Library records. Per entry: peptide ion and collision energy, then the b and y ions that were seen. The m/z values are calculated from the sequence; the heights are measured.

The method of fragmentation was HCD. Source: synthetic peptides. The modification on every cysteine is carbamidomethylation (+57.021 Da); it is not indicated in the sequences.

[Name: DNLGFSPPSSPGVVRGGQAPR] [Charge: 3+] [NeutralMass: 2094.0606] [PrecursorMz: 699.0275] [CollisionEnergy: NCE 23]
230.077 16 b2
343.161 6 b3
400.183 8 b4
547.251 6 b5
634.283 8 b6
682.873 8 y14 2+
731.400 100 y15 2+
774.916 67 y16 2+
848.450 15 y17 2+
876.961 30 y18 2+
933.503 2 y19 2+

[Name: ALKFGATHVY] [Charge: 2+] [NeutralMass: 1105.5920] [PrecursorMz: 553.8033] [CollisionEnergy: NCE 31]
182.081 51 y1
185.128 24 b2
281.150 30 y2
313.223 9 b3
413.732 100 b8 2+
418.208 17 y3
460.292 29 b4
461.743 82 y8 2+
463.266 30 b9 2+
517.313 2 b5
518.285 14 y9 2+
519.256 10 y4
588.350 4 b6
590.293 6 y5
647.315 47 y6
689.398 18 b7
794.383 90 y7
826.457 25 b8
922.478 34 y8
925.525 2 b9

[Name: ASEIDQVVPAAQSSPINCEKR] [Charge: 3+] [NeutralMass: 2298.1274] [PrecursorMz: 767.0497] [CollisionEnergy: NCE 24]
159.076 6 b2
175.119 2 y1
288.119 30 b3
303.214 2 y2
401.203 10 b4
458.737 2 y7 2+
516.230 7 b5
545.769 1 y9 2+
609.798 2 y10 2+
644.289 6 b6
645.317 2 y11 2+
680.836 2 y12 2+
706.330 2 y5
729.362 100 y13 2+
743.357 11 b7
778.896 81 y14 2+
828.430 39 y15 2+
842.425 5 b8
892.460 24 y16 2+
916.467 8 y7
949.973 77 y17 2+
1003.499 3 y8
1006.515 20 y18 2+
1071.036 4 y19 2+
1090.531 5 y9
1218.590 3 y10
1289.627 2 y11
1360.664 1 y12
1457.717 11 y13

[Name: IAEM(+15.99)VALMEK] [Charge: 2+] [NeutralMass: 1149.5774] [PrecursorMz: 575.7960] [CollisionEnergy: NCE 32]
147.113 27 y1
185.128 93 b2
276.155 30 y2
296.162 1 y5 2+
314.171 22 b3
345.696 1 y6 2+
407.196 66 y3
419.214 14 y7 2+
461.206 12 b4
483.735 8 y8 2+
519.254 7 y9 2+
520.280 56 y4
560.275 11 b5
591.317 100 y5
631.312 16 b6
690.385 80 y6
744.396 2 b7
837.421 54 y7
875.437 2 b8
966.463 58 y8
1037.501 70 y9

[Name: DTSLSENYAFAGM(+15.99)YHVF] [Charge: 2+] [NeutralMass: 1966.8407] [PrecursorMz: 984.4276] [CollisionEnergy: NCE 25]
217.082 10 b2
304.114 15 b3
402.214 13 y3
417.198 17 b4
504.230 19 b5
565.277 8 y4
633.273 11 b6
712.312 15 y5
747.316 20 b7
769.334 74 y6
832.874 10 y14 2+
840.371 77 y7
910.379 33 b8
981.416 13 b9
987.439 100 y8
1058.476 86 y9
1221.540 39 y10
1335.583 24 y11
1464.625 12 y12
1551.657 12 y13